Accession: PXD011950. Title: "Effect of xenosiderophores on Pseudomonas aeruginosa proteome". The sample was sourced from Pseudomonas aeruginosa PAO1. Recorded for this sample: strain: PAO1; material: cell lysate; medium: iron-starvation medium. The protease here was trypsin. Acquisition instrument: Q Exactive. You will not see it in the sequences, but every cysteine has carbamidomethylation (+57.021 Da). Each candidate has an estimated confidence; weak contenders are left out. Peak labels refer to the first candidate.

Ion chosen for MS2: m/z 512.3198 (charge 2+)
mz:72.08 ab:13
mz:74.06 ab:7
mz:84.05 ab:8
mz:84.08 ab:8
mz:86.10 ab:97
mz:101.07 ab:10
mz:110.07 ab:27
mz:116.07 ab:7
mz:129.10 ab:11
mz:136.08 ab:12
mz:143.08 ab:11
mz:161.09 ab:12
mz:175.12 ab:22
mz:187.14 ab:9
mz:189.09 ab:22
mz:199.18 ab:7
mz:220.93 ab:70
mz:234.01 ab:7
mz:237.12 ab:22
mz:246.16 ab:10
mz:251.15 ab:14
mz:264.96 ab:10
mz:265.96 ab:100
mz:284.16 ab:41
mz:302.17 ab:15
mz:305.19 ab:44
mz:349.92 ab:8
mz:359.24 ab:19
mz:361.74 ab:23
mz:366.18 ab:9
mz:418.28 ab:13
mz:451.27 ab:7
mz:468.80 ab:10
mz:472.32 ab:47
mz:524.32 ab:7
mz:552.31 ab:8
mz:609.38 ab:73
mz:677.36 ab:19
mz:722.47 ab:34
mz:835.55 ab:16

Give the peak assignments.
74.06 = imm(T), 86.10 = imm(L/I), 110.07 = imm(H), 161.09 = a2, 175.12 = y1, 189.09 = b2, 246.16 = y2, 251.15 = LH internal, 284.16 = b3-H2O, 302.17 = b3, 305.19 = y5^2+, 359.24 = y3, 361.74 = y6^2+, 418.28 = y7^2+, 468.80 = y8^2+, 472.32 = y4, 524.32 = a5, 552.31 = b5, 609.38 = y5, 722.47 = y6, 835.55 = y7

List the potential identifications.
- STLLHLLAR, probability 0.99

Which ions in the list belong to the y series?
y1, y2, y3, y4, y5, y6, y7 and y8.

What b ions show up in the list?
b2, b3 and b5.

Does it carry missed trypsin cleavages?
None were missed.